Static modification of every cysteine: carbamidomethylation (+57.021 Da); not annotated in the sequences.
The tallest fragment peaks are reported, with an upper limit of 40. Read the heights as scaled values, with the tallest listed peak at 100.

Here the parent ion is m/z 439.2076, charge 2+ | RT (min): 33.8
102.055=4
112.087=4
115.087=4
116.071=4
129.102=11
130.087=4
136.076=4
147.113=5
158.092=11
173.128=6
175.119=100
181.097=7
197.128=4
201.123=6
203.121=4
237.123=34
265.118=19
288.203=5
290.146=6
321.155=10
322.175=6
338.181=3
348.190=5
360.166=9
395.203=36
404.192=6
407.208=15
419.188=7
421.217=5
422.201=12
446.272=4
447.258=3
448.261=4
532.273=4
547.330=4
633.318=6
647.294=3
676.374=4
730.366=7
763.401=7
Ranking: {"M[Oxidation]PTLEDR": "99%"}
Modified residues: oxidation on M1
Formula: C35H60N10O14S
Monoisotopic mass: 876.4011 Da
Intensity explained: 43%
Bonds covered: 6 of 6
From protein: Cytochrome P450 2F2 (Cyp2f2, P33267)
Order not fixed by the main ion series: none
Ions assigned:
* 102.055 = imm. E
* 112.087 = imm. R-NH3
* 158.092 = y(1)-NH3+
* 175.119 = y(1)+
* 181.097 = b(2)-CH4SO+
* 290.146 = y(2)+
* 407.208 = precursor-CH4SO++
* 419.188 = y(3)+
* 532.273 = y(4)+
* 633.318 = y(5)+
* 730.366 = y(6)+

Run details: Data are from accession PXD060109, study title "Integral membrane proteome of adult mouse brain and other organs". Sample from Mus musculus. Sample conditions: genotype: wild type; material: lung; extract: integral membrane fraction (carbonate-extracted); time: adult. The digestion used trypsin.